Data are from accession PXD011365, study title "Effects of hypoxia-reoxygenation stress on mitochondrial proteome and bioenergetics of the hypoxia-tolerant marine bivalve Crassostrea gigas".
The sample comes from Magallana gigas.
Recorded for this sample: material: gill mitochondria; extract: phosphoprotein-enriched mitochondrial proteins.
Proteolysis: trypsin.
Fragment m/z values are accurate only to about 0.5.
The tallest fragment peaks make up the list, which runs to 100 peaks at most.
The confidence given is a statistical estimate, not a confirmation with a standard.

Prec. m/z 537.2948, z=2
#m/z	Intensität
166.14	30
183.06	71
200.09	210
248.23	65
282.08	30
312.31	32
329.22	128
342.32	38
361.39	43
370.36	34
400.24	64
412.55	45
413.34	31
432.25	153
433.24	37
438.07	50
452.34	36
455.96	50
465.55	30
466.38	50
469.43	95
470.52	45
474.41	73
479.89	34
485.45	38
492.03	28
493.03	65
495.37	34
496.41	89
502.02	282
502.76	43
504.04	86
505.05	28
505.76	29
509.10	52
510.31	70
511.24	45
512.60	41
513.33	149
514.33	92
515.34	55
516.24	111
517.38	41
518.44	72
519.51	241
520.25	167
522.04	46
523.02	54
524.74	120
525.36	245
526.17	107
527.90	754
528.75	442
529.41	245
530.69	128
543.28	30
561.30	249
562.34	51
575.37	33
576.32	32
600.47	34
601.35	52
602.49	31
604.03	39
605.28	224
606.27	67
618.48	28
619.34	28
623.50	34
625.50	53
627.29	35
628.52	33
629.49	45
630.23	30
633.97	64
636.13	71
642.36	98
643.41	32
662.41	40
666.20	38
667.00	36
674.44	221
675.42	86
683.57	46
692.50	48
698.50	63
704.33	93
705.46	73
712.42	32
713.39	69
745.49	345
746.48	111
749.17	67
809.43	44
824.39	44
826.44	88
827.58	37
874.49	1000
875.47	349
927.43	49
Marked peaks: 248.23 (y2), 361.39 (y3), 432.25 (y4), 561.30 (y5), 674.44 (y6), 745.49 (y7), 874.49 (y8), 502.02 (y9^2+), 200.09 (b2), 329.22 (b3), 400.24 (b4), 513.33 (b5), 642.36 (b6), 713.39 (b7), 826.44 (b8), 927.43 (b9), 183.06 (b2-NH3), 495.37 (b5-H2O), 809.43 (b8-NH3), 527.90 (precursor-H2O^2+), 433.24 (y4 isotope), 562.34 (y5 isotope), 643.41 (b6 isotope), 675.42 (y6 isotope), 746.48 (y7 isotope), 827.58 (b8 isotope), 875.47 (y8 isotope)
Proposed peptide: AQEALEAITK (0.99)
Mods: none; Formula: C46H80N12O17; Cleavages seen: 9 of 9; Stretches of unproven order: none